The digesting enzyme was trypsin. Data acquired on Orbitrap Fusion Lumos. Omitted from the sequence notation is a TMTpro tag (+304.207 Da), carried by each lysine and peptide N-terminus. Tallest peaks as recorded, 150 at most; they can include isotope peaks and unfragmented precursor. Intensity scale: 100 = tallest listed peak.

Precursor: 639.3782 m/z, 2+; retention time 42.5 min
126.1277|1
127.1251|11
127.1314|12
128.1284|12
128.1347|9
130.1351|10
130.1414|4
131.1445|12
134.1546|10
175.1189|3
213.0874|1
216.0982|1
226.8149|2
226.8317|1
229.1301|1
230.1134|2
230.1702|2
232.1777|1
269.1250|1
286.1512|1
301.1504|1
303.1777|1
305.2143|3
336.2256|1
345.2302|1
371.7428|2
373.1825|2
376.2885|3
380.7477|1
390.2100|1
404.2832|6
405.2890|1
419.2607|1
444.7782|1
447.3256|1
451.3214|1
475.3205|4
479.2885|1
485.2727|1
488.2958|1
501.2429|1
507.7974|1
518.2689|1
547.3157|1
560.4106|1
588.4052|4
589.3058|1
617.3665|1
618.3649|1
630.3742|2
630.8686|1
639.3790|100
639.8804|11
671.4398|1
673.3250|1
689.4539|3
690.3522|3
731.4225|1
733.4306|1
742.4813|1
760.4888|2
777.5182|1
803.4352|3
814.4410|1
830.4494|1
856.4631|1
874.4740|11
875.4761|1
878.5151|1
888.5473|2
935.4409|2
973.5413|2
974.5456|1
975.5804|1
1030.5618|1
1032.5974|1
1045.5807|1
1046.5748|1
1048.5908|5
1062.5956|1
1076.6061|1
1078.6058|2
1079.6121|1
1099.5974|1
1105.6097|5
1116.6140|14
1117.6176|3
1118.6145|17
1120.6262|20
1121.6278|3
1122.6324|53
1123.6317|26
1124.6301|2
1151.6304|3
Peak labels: 175.1189 y1 +R, 303.1777 y3 +GA, 390.2100 y4 +S, 518.2689 y5 +Q, 589.3058 y6 +A, 690.3522 y7 +T, 803.4352 y8 +I, 874.4740 y9 +A, 404.2832 b1 +V, 475.3205 b2 +A, 588.4052 b3 +I, 689.4539 b4 +T, 760.4888 b5 +A, 888.5473 b6 +Q, 975.5804 b7 +S, 1032.5974 b8 +G, 229.1301 y2-NH3, 286.1512 y3-NH3, 373.1825 y4-NH3, 501.2429 y5-NH3, 673.3250 y7-NH3, 856.4631 y9-H2O, 671.4398 b4-H2O, 742.4813 b5-H2O, 376.2885 a1, 447.3256 a2, 560.4106 a3, 630.3742 precursor-H2O++, 639.3790 precursor++, 216.0982 int. SGA, 301.1504 int. TAQ, 305.2143 intact tag, 126.1277 reporter ion, 127.1251 reporter ion, 127.1314 reporter ion, 128.1284 reporter ion, 128.1347 reporter ion, 130.1351 reporter ion, 130.1414 reporter ion, 131.1445 reporter ion, 134.1546 reporter ion, 405.2890 b1 M+1, 639.8804 precursor++ M+1, 875.4761 y9 M+1
Call: VAITAQSGAR
P(correct): 99%
Calculated monoisotopic mass: 1276.7424 Da
Precursor mass error: -0.4 ppm
Explained intensity: 59%
Observed mass: 1276.742 Da
Stretches of unproven order: none